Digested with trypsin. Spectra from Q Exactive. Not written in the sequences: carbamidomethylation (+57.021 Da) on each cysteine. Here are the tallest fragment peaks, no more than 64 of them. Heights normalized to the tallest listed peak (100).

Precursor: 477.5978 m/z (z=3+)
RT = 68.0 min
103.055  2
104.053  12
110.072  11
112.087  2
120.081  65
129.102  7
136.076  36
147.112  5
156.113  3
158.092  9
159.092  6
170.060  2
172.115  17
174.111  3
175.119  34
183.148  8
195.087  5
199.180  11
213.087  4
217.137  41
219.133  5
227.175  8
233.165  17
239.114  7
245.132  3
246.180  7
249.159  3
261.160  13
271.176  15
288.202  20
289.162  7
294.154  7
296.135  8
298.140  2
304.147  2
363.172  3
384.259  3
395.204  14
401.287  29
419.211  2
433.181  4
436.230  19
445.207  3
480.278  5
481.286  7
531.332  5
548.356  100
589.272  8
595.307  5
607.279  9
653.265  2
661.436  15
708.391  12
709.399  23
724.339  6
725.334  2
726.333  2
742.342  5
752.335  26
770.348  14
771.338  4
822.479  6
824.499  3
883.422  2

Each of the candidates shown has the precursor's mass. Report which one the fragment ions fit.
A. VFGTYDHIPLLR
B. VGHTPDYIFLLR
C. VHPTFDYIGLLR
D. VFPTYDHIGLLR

Answer B: VGHTPDYIFLLR.

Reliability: confident, 99%
Annotation: 110.072 imm. H | 112.087 imm. R-NH3 | 120.081 imm. F | 129.102 a2 | 136.076 imm. Y | 158.092 y1-NH3 | 175.119 y1 | 195.087 internal GH | 199.180 internal LL-CO | 213.087 internal PD | 227.175 internal LL | 233.165 internal IF-CO | 239.114 internal HT | 261.160 internal IF | 271.176 y2-NH3 | 288.202 y2 | 294.154 b3 | 296.135 internal GHT | 304.147 b6++ | 384.259 y3-NH3 | 395.204 b4 | 401.287 y3 | 531.332 y4-NH3 | 548.356 y4 | 589.272 b6-H2O | 607.279 b6 | 661.436 y5 | 752.335 b7-H2O | 770.348 b7 | 824.499 y6 | 883.422 b8